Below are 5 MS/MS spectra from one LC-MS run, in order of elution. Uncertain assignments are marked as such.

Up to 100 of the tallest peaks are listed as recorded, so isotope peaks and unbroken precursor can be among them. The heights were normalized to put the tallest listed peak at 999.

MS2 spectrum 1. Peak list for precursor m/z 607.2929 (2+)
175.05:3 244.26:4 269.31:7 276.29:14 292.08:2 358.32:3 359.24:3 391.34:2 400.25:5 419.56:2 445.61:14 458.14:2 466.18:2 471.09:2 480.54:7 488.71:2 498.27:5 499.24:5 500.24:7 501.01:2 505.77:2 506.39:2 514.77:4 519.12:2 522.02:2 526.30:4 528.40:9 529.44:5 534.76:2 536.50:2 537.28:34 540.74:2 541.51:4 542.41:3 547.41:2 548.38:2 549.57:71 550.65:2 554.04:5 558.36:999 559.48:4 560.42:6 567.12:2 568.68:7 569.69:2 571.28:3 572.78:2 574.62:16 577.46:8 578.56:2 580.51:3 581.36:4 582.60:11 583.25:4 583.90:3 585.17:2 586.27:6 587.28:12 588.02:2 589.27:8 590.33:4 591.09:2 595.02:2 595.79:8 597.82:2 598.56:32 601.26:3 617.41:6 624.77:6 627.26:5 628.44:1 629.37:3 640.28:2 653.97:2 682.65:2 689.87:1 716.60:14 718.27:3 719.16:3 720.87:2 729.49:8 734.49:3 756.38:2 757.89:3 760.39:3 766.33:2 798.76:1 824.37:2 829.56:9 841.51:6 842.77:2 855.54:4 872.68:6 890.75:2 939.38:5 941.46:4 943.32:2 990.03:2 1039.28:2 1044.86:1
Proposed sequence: (tmt)-EVEERS(ph)R
Assignment confidence: 90%
Modified residues: a TMT 6/10/11-plex tag on the N-terminus and phosphorylation on S6
Elemental formula: C43[13C]4H82N14[15N]O20P
Precursor error: +0.8 ppm
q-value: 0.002
Peaks accounted for: 558.36 precursor-H3PO4++, 598.56 precursor-H2O++

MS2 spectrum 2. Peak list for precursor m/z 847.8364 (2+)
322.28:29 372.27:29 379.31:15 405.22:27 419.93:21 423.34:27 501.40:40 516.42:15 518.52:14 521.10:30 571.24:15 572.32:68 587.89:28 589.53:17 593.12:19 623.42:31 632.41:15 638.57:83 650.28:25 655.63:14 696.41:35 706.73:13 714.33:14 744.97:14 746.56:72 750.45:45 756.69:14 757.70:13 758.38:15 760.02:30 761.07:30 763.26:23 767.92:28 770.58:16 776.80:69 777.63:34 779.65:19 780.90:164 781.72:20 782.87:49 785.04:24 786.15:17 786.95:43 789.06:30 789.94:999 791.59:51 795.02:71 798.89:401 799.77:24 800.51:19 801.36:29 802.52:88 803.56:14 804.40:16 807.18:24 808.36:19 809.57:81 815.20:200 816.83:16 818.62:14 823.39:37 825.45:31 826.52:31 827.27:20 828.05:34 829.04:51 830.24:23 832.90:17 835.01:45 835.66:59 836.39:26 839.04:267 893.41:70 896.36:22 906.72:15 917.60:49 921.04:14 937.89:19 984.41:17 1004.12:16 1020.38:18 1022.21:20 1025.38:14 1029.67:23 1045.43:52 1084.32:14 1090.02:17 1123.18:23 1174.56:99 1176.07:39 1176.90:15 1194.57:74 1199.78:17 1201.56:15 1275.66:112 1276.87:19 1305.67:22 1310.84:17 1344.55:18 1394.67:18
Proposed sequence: (tmt)-AAEATEDQETS(ph)M(ox)S
Assignment confidence: 85%
Other possibilities: (tmt)-AAEATEDQETSM(ox)S(ph) (prob. 10%)
Modified residues: a TMT 6/10/11-plex tag on the N-terminus, phosphorylation on S11 and oxidation on M12
Elemental formula: C60[13C]4H105N15[15N]O33PS
Precursor error: -0.6 ppm
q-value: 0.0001
Protein: Caytaxin (Atcay, Q8BHE3)
Position in protein: 360-372
Peaks accounted for (top candidate): 798.89 precursor-H3PO4++, 839.04 precursor-H2O++, 1275.66 b10, 1174.56 b9, 802.52 b6, 1194.57 y10, 893.41 y7, 572.32 b4, 917.60 b7, 501.40 b3, 521.10 y4, 372.27 b2, 322.28 y3-H3PO4, 423.34 y4-H3PO4, 650.28 y5, 803.56 b6 isotope

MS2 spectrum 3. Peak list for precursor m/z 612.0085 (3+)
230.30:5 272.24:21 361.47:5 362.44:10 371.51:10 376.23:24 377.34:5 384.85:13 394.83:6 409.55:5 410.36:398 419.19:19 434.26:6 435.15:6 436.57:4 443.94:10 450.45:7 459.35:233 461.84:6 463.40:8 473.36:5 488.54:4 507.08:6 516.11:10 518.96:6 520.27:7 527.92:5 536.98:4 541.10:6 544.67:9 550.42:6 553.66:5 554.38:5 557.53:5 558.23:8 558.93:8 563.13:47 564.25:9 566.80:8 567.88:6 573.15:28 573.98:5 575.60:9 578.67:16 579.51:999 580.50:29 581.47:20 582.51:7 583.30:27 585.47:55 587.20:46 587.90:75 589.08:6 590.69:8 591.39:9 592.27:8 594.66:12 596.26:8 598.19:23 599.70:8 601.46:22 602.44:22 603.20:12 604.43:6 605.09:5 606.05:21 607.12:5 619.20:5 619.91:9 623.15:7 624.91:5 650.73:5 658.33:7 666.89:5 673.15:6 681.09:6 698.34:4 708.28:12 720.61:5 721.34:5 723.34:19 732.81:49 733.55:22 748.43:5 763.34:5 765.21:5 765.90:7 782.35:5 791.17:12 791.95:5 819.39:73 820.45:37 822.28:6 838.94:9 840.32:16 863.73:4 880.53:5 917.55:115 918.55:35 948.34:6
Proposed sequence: (tmt)-K(tmt)YS(ph)PPPYSK(tmt)
Assignment confidence: 90%
Modified residues: a TMT 6/10/11-plex tag on the N-terminus, a TMT 6/10/11-plex tag on K1, phosphorylation on S3 and a TMT 6/10/11-plex tag on K9
Elemental formula: C75[13C]12H136N14[15N]3O23P
Precursor error: -0.5 ppm
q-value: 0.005
Peaks accounted for: 579.51 precursor-H3PO4+++, 410.36 b3-H3PO4++, 459.35 y6++ or b3++, 917.55 y6 or b3, 819.39 b3-H3PO4, 376.23 y1, 733.55 b2-NH3, 606.05 precursor-H2O+++, 377.34 y1 isotope

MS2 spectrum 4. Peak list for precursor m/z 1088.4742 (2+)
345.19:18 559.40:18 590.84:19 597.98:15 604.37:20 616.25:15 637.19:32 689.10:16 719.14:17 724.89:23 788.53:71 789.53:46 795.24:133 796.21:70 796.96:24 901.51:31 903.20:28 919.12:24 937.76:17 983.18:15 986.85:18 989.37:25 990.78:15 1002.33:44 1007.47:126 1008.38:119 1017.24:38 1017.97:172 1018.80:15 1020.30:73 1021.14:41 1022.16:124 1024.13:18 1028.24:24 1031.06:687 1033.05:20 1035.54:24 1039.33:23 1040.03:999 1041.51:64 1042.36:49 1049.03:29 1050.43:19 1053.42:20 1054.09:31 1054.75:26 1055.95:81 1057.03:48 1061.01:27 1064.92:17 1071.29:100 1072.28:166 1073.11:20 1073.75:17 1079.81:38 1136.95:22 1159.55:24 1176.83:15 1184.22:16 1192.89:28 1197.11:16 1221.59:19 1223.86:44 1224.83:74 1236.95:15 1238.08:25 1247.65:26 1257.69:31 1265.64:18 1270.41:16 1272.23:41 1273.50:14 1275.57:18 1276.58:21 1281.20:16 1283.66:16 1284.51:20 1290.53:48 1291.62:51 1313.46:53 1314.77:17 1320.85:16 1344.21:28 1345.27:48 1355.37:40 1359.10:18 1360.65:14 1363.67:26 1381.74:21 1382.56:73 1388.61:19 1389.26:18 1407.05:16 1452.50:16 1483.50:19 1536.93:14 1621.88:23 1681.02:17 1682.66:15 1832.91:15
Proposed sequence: (tmt)-DLTGGDLTS(ph)PDASASSC(cam)GR
Assignment confidence: 90%
Modified residues: a TMT 6/10/11-plex tag on the N-terminus, phosphorylation on S9 and carbamidomethylation on C17
Elemental formula: C80[13C]4H140N24[15N]O38PS
Precursor error: -0.7 ppm
Protein: Neurabin-1 (Ppp1r9a, H3BJD6)
Position in protein: 364-382
Peaks accounted for: 795.24 y8, 1007.47 y10, 1071.29 b9-H3PO4, 788.53 b6, 796.21 y8 isotope, 1290.53 y13-H3PO4, 789.53 b6 isotope, 1002.33 b8, 637.19 y6, 901.51 b7, 1363.67 b11-H2O, 989.37 y10-H2O, 1381.74 b11, 1283.66 b11-H3PO4

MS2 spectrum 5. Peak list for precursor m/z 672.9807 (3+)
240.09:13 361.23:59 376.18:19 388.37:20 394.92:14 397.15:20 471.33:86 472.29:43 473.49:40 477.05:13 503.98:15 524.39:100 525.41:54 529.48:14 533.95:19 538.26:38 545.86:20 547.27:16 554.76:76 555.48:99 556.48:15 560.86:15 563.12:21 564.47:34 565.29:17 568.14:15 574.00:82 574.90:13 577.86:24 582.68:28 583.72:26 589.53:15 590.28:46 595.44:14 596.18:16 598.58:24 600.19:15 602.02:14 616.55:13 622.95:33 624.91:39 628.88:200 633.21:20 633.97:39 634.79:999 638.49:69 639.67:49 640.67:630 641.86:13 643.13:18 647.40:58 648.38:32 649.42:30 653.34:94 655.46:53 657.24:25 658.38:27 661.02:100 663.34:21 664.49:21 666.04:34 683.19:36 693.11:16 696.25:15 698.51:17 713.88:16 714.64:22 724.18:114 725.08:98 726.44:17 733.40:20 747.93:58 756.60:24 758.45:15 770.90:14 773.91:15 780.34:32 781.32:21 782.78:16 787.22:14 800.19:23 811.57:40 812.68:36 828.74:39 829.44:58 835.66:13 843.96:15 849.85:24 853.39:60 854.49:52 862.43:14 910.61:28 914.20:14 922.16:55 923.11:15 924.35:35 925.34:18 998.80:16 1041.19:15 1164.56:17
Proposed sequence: (tmt)-VAAPSSS(ph)PSAEAEYWR
Assignment confidence: 70%
Other possibilities: (tmt)-VAAPSSSPS(ph)AEAEYWR (prob. 15%); (tmt)-VAAPSS(ph)SPSAEAEYWR (prob. 10%)
Protein: Brefeldin A-inhibited guanine nucleotide-exchange protein 3 (Arfgef3, Q3UGY8)
Position in protein: 1640-1655
Peaks accounted for (top candidate): 640.67 precursor-H3PO4+++, 724.18 y5, 524.39 y3, 653.34 y4, 471.33 b3, 574.00 b10-H2O++, 554.76 y9++, 853.39 y6, 361.23 y2, 647.40 b11++, 655.46 b5, 811.57 b7-H3PO4, 633.97 b12-H3PO4++, 924.35 y7, 925.34 y7 isotope

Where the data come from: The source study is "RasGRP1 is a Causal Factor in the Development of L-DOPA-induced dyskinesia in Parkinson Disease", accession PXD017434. Source species: Mus musculus. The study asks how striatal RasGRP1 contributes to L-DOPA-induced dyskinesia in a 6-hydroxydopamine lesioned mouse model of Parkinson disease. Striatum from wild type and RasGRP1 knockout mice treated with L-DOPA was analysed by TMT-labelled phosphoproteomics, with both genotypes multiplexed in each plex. Sample details: material: striatum; treatment: L-DOPA; extract: phosphopeptide enrichment (Fe-NTA). The protease used was trypsin. Setup: Orbitrap Fusion, CID. Fragment m/z values are accurate only to about 0.5.